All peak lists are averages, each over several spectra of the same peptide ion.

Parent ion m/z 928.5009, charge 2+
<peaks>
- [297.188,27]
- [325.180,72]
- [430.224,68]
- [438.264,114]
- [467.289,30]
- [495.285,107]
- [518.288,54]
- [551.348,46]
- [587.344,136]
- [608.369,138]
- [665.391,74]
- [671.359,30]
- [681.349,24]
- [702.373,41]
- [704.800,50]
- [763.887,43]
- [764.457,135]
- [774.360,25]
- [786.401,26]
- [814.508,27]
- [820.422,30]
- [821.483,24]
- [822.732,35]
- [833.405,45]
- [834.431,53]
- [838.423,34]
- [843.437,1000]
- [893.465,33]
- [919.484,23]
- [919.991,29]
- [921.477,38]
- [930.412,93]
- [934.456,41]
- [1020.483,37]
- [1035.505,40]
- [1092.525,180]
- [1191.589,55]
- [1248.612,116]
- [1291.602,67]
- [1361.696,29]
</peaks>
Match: AVPGGLIGVGTTMDPTLTR
Posterior probability: 0.99
Also possible: none
Calculated monoisotopic mass: 1854.9873 Da
Backbone bonds with an ion: 11 of 18
Fragment assignments: 843.437 y17++, 1092.525 y10, 608.369 b7, 587.344 y5, 764.457 b9, 1248.612 y12, 438.264 internal PGGLI, 495.285 b6, 665.391 b8, 325.180 b4, 1191.589 y11, 834.431 y17-H2O++, 833.405 y7, 702.373 y6, 934.456 y8, 1035.505 y9, 467.289 a6, 919.991 parent-H2O++ 13C, 1361.696 y13, 297.188 a4, 786.401 y16-NH3++, 681.349 y13++, 821.483 b10, 919.484 parent-H2O++

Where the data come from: Biological source: Zea mays. The technique used to fragment the peptides was CID.